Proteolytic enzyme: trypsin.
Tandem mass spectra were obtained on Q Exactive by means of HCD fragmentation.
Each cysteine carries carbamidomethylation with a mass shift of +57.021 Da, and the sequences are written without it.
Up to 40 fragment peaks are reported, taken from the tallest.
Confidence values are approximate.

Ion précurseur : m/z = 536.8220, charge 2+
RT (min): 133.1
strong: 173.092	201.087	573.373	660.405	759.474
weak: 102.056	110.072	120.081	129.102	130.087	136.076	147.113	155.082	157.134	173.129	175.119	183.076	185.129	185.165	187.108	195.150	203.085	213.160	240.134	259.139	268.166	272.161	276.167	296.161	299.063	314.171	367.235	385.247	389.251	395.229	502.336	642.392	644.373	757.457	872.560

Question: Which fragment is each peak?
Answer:
- 175.12: y1
- 276.17: y2
- 389.25: y3
- 502.34: y4
- 573.37: y5
- 660.41: y6
- 759.47: y7
- 872.56: y8
- 201.09: b2
- 314.17: b3
- 259.14: y2-17
- 642.39: y6-18
- 183.08: b2-18
- 296.16: b3-18
- 395.23: b4-18
- 102.06: a1
- 173.09: a2
- 157.13: internal AI-28
- 185.13: internal AI
- 185.17: internal IV-28
- 187.11: internal VS
- 213.16: internal IV
- 272.16: internal SAL
- 385.25: internal SALL

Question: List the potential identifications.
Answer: EAIVSALLTR
P(correct): 99%

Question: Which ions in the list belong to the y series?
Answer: y1, y2, y3, y4, y5, y6, y7 and y8.

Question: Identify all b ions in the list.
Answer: b2 and b3.

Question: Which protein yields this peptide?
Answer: Probable ATP-dependent RNA helicase DDX27 (DDX27, A0A8V0YNF9, Gallus gallus), residues 439 to 448 (other genes whose proteins hold it: 1).

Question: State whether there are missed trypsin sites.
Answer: No site was missed.